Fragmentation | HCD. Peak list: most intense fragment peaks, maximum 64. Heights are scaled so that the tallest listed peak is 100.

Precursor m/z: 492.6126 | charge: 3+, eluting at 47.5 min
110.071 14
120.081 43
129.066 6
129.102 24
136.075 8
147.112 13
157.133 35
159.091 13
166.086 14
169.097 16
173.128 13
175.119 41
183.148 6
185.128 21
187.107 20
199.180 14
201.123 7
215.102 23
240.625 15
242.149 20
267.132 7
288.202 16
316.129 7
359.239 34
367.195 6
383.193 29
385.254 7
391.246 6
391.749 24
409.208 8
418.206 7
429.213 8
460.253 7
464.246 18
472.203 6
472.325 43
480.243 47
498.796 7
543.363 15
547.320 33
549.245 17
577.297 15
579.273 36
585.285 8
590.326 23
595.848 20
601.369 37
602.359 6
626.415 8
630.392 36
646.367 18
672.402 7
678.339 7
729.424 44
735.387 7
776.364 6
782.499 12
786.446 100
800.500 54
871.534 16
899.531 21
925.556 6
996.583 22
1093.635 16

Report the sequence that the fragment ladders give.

Precursor at m/z 492.6126 and 3+, hence neutral mass 1474.816 Da.

From the C-terminus, the y series, with water plus one proton (19.018) as its origin:
y1 175.119: +156.101 = R
y2 288.202: +113.083 = L/I
y3 359.239: +71.037 = A
y4 472.325: +113.086 = L/I
y5 601.369: +129.044 = E
y6 672.402: +71.033 = A
y7 729.424: +57.022 = G
y8 786.446: +57.022 = G
y9 899.531: +113.085 = L/I
y10 996.583: +97.052 = P
y11 1093.635: +97.052 = P
Delta (MH+ - last y): 382.19 = a stretch that the mass alone does not identify

The b ions, taken from the N-terminus, build up from a proton (1.007):
b2 215.102: +214.095 = a gap that fits D + V (order open)
b4 383.193: +168.091 = a gap that fits A + P (order open)
b5 480.243: +97.050 = P
b6 577.297: +97.054 = P

Together the steps give (214.095 Da)(168.091 Da)PPLGGAELALR, with each open stretch written as its mass. Mass does not tell L from I, so L stands for either.

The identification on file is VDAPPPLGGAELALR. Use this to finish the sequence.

The gap of 214.095 is VD, calculated 214.095.
The gap of 168.091 is AP, calculated 168.090.
The whole peptide comes to 1474.814 Da, against 1474.816 measured.

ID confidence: almost certain, 99%
Marked peaks: 175.119: y1, 288.202: y2, 359.239: y3, 472.325: y4, 601.369: y5, 672.402: y6, 729.424: y7, 786.446: y8, 899.531: y9, 996.583: y10, 498.796: y10(2+), 1093.635: y11, 547.320: y11(2+), 595.848: y12(2+), 215.102: b2, 383.193: b4, 480.243: b5, 577.297: b6, 187.107: a2, 129.066: GA internal, 157.133: LA-CO internal, 169.097: AP internal, 185.128: LA internal